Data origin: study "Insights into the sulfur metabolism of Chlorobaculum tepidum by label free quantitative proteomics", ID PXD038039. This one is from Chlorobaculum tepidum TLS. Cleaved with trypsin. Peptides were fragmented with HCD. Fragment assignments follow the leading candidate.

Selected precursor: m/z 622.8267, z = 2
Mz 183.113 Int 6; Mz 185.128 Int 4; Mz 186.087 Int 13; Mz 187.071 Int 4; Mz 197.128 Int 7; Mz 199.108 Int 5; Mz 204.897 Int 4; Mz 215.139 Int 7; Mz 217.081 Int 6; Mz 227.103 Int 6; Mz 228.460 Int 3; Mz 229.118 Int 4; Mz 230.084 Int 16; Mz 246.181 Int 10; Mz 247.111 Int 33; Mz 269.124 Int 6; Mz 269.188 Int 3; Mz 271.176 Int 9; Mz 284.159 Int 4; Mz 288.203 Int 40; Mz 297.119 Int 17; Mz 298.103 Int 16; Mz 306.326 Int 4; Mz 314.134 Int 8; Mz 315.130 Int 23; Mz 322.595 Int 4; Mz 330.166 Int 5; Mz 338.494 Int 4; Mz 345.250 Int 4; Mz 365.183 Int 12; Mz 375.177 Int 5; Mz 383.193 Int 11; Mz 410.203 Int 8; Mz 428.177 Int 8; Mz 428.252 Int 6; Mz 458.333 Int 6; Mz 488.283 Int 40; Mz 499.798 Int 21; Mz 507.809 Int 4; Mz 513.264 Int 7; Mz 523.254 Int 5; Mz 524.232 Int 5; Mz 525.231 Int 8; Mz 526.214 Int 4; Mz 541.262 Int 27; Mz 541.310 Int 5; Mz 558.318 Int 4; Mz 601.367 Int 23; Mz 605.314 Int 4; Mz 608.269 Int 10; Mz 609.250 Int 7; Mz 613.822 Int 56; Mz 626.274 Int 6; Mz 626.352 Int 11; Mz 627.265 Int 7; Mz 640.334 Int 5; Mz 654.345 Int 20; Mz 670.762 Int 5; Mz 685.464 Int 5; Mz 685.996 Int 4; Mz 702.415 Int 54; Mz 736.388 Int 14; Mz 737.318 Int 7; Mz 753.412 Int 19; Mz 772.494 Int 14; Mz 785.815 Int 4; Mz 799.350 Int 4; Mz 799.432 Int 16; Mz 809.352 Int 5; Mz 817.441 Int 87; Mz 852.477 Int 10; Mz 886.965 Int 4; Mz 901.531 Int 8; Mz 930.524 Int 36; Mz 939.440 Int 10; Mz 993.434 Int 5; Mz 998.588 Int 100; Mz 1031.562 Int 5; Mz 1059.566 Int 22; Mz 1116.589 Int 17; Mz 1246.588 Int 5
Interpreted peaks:
IA internal 185.128
b2 186.087
GE internal 187.071
TI-H2O internal 197.128
TI internal 215.139
DT internal 217.081
ID internal 229.118
y2-NH3 271.176
y2 288.203
b3-H2O 297.119
b3-NH3 298.103
b3 315.130
IDT internal 330.166
b4-H2O 410.203
y4 488.283
b5-H2O 525.231
b5-NH3 526.214
y5 601.367
p-H2O^2+ 613.822
b6-H2O 626.274
b6-NH3 627.265
y6 702.415
y7-H2O 799.432
y7 817.441
y8 930.524
b9-H2O 939.440
y9 1059.566
y10 1116.589
Leading candidate: QGEIDTIAEIR
Posterior probability: 99%
PTMs: none | Monoisotopic mass: 1243.6408 Da | Precursor mass error: -1.6 ppm | Share of listed intensity explained: 51% | Backbone bonds with an ion: 8 of 10 | From protein: Cobyrinate a,c-diamide synthase (cbiA-1, Q8KDW5) | Measured neutral mass: 1243.639 Da
Likely also present: VM(ox)PESNLIVVK (2+), giving y2 246.181, b2 247.111, y3 345.250, y4 458.333, y6 685.464, y7 772.494, y8 901.531, y9 998.588